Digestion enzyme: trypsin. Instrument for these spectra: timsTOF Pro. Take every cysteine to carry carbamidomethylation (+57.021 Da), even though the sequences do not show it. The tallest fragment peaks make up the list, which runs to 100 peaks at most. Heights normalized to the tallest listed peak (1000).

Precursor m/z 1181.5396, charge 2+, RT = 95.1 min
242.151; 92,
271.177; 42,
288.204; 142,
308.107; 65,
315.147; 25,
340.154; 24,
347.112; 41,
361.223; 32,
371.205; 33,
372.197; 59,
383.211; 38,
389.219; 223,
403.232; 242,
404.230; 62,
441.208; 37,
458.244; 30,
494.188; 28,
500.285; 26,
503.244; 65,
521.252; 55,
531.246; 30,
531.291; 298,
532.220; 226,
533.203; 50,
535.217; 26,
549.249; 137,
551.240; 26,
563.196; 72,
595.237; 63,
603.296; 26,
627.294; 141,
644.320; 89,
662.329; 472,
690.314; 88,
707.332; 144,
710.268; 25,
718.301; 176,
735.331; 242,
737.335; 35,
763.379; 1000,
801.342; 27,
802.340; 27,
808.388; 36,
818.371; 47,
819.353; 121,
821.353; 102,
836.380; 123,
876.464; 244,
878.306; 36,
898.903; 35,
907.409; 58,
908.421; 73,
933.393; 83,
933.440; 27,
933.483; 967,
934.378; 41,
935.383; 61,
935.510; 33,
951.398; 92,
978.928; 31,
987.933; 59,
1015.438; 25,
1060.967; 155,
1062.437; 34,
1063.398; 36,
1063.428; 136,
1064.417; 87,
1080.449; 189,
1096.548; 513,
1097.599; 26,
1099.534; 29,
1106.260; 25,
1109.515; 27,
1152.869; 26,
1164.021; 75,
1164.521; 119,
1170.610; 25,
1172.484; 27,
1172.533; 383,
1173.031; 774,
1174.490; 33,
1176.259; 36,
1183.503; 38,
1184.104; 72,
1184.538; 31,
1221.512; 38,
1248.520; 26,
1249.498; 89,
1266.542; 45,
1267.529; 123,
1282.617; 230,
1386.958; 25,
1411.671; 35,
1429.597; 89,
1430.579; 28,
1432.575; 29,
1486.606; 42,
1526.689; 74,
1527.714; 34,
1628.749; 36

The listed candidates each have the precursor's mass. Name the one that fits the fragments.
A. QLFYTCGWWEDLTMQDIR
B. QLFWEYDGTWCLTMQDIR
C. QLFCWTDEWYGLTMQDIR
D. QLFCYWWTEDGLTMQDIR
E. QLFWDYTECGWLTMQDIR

It is C, QLFCWTDEWYGLTMQDIR. Matching the b and y ions to the spectrum gives 10 for A, 10 for B, 23 for C, 14 for D and 11 for E.

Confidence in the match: 0.99
Fragment assignments:
b2: 242.151
y2-NH3: 271.177
y2: 288.204
internal FC: 308.107
a3: 361.223
b3-H2O: 371.205
b3-NH3: 372.197
b3: 389.219
y3: 403.232
internal FCW: 494.188
a4: 521.252
b4-H2O: 531.246
y4: 531.291
b4-NH3: 532.220
b4: 549.249
internal CWTD: 563.196
internal FCWT: 595.237
y5-H2O: 644.320
y5: 662.329
a5: 707.332
b5-NH3: 718.301
b5: 735.331
y6: 763.379
a6: 808.388
b6-H2O: 818.371
b6-NH3: 819.353
b6: 836.380
y7: 876.464
y14-NH3++: 898.903
y14++: 907.409
b7-H2O: 933.393
y8: 933.483
b7-NH3: 934.378
b7: 951.398
y15-NH3++: 978.928
y16++: 1060.967
b8-H2O: 1062.437
b8-NH3: 1063.428
b8: 1080.449
y9: 1096.548
p-H2O++: 1172.533
p-NH3++: 1173.031
b9-H2O: 1248.520
b9-NH3: 1249.498
b9: 1266.542
y10: 1282.617
y11: 1411.671
b10: 1429.597
b11: 1486.606
y12: 1526.689